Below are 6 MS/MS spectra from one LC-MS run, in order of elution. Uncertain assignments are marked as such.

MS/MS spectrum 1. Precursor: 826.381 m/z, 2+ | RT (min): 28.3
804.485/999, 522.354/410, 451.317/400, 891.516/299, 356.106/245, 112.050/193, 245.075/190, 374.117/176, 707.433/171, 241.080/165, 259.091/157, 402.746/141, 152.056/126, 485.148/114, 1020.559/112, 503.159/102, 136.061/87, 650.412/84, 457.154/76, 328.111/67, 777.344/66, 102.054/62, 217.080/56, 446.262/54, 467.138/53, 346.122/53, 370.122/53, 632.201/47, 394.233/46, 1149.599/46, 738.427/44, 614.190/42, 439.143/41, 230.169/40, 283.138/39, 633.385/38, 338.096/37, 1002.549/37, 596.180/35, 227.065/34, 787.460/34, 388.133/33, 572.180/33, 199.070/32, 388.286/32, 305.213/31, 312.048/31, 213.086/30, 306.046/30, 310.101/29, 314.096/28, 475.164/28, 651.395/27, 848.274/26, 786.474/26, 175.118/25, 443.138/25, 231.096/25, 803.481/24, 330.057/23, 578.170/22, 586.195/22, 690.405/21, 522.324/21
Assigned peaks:
102.054 → a1
199.070 → internal-ES-18
217.080 → internal-ES
227.065 → internal-ED-18
231.096 → a2
241.080 → b2-18
245.075 → internal-ED
259.091 → b2
283.138 → internal-PGQ
305.213 → whole tag
346.122 → a3
356.106 → b3-18
370.122 → internal-EEE-18
374.117 → b3
388.133 → internal-EEE
446.262 → y6^2
451.317 → y1
475.164 → a4
485.148 → b4-18
503.159 → b4
522.354 → y2
614.190 → b5-18
632.201 → b5
633.385 → y3-17
650.412 → y3
690.405 → y4-17
707.433 → y4
787.460 → y5-17
804.485 → y5
848.274 → b7
891.516 → y6
1002.549 → y7-18
1020.559 → y7
1149.599 → y8
Suggested sequence: EEDEEESPGQAK[TMTpro] (99%)

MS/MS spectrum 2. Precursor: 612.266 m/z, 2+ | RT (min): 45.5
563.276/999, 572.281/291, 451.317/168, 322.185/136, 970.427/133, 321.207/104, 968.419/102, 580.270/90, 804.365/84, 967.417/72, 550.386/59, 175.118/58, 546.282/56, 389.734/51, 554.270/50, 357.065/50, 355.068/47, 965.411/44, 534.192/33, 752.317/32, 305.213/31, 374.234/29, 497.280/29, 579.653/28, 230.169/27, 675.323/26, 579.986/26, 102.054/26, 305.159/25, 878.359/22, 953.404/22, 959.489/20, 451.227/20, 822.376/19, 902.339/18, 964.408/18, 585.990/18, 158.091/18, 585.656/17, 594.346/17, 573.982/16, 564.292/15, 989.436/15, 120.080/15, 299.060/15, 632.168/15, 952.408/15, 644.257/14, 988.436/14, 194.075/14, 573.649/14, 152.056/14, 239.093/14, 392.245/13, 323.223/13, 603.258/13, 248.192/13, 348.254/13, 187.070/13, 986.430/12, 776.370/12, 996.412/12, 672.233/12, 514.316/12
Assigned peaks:
102.054 → immonium E
120.080 → immonium F
158.091 → y1-17
175.118 → y1
305.159 → y2-17
305.213 → whole tag
322.185 → y2
451.227 → y3
546.282 → b3-98
563.276 → precursor-98^2
580.270 → y4
603.258 → precursor-18^2
644.257 → b3
675.323 → b4-98
752.317 → y6
804.365 → b5-98
902.339 → b5
Suggested sequence: [TMTpro]-S[Phospho]GDEEFR (98%)

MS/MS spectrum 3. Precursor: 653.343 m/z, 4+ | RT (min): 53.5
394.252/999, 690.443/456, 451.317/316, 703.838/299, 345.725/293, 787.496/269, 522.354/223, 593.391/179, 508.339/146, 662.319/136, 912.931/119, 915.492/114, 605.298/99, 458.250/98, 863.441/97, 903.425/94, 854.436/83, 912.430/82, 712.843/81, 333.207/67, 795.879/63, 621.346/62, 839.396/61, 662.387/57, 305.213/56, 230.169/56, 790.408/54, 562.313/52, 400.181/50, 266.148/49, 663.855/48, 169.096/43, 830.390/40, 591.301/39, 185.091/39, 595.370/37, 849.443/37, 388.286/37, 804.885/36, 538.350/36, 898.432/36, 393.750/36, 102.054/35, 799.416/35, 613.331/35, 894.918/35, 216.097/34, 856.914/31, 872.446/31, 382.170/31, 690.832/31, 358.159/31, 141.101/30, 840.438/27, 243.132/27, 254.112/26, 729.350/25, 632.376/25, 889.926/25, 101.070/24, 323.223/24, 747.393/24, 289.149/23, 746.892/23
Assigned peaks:
101.070 → immonium Q
141.101 → internal-PA-28
169.096 → internal-PA
185.091 → internal-PS
216.097 → internal-NT
266.148 → internal-PPA
305.213 → whole tag
345.725 → y4^2
394.252 → y5^2
400.181 → internal-NTPS
451.317 → y1
458.250 → b6-98^2
522.354 → y2
593.391 → y3
605.298 → b8^2
613.331 → b9-98^2
662.319 → b9^2
662.387 → b3
663.855 → b10-98^2
690.443 → y4
703.838 → b10-18^2
712.843 → b10^2
787.496 → y5
795.879 → b12-18^2
799.416 → b13-98^2
804.885 → b12^2
839.396 → b13-18^2
863.441 → b14-98^2
903.425 → b14-18^2
912.430 → b14^2
912.931 → b14^2 M+1
915.492 → b6-98
Suggested sequence: [TMTpro]-NSRPSS[Phospho]PVNTPSSQPPAAK[TMTpro] (80%); [TMTpro]-NSRPS[Phospho]SPVNTPSSQPPAAK[TMTpro] (15%)

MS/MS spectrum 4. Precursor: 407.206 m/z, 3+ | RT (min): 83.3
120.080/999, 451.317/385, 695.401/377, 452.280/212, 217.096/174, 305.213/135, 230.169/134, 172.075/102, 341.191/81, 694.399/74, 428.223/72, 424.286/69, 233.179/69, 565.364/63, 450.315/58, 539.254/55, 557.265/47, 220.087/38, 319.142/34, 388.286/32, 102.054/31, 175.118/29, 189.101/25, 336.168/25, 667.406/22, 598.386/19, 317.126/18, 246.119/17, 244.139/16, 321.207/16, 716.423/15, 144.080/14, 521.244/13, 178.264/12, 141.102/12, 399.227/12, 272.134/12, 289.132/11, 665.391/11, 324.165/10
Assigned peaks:
102.054 → immonium E
120.080 → immonium F
175.118 → y1
220.087 → y3^2
244.139 → y2-98
305.213 → whole tag
341.191 → y3-98
424.286 → a1
428.223 → y4-98
452.280 → b1
557.265 → y5-98
565.364 → b2
694.399 → b3
Suggested sequence: [TMTpro]-FLESPS[Phospho]R (85%); [TMTpro]-FLES[Phospho]PSR (10%)

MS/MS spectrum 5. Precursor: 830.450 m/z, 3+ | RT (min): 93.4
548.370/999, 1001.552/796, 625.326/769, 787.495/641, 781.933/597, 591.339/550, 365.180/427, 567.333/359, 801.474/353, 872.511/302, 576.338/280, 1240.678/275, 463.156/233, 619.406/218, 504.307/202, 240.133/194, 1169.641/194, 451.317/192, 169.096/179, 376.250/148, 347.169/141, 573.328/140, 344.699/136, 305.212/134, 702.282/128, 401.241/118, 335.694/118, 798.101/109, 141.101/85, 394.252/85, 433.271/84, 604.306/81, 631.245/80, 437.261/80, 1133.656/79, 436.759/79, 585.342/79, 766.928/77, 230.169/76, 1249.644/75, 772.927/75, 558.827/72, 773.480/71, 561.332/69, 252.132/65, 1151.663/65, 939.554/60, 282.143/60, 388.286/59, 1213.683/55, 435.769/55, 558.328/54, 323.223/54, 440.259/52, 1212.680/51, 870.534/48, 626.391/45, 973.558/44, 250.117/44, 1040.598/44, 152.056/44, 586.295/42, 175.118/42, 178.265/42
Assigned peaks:
141.101 → internal-PA-28
169.096 → internal-PA
240.133 → internal-PAA
282.143 → internal-PPS
305.212 → whole tag
376.250 → b1
394.252 → y5^2
433.271 → b2
435.769 → y6-98^2
451.317 → y1
463.156 → internal-PPST[Phospho]
504.307 → b3
548.370 → y2
573.328 → b4-18
576.338 → y9-98^2
591.339 → b4
619.406 → y3
625.326 → y9^2
631.245 → internal-PPST[Phospho]PA
773.480 → a6
787.495 → y5
801.474 → b6
870.534 → y6-98
872.511 → b7
973.558 → a8
1001.552 → b8
1151.663 → y9-98
1169.641 → b10
1212.680 → a11
1213.683 → a11 M+1
1240.678 → b11
1249.644 → y9
Suggested sequence: [TMTpro]-AGASPLAEPAAPPST[Phospho]PAAPK[TMTpro] (95%)

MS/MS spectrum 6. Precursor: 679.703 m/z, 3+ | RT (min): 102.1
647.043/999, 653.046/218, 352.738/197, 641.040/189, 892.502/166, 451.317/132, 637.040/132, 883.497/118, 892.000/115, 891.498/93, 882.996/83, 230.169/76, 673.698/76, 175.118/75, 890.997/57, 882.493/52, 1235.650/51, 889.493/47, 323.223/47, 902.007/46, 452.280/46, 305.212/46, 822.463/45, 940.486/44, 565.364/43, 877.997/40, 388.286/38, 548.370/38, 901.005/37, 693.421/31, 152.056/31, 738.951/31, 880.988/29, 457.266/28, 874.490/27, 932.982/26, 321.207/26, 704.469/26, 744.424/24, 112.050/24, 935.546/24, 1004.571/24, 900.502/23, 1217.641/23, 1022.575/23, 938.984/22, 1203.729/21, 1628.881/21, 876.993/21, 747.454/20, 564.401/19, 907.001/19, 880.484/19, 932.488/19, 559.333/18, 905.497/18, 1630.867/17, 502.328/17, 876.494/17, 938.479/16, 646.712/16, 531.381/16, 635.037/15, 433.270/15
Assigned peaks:
175.118 → y1
305.212 → whole tag
352.738 → y3^2
452.280 → b1
559.333 → y8-98^2
565.364 → b2
647.043 → precursor-98^3
673.698 → precursor-18^3
693.421 → b3
704.469 → y3
744.424 → y11-98^2
822.463 → b4
935.546 → b5
940.486 → y5-18
1004.571 → b6-18
1022.575 → b6
1235.650 → b9-98
Suggested sequence: [TMTpro]-FIQELSGSS[Phospho]PK[TMTpro]R (75%); [TMTpro]-FIQELSGS[Phospho]SPK[TMTpro]R (20%)

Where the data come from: Phosphoproteomics runs (pSer/pThr/pTyr) of TMT-labelled multiplexed samples, acquired in several TMT batches, each fractionated before LC-MS. The sample: fraction: 1. Cleavage enzyme: trypsin. For these spectra the fragmentation method was HCD.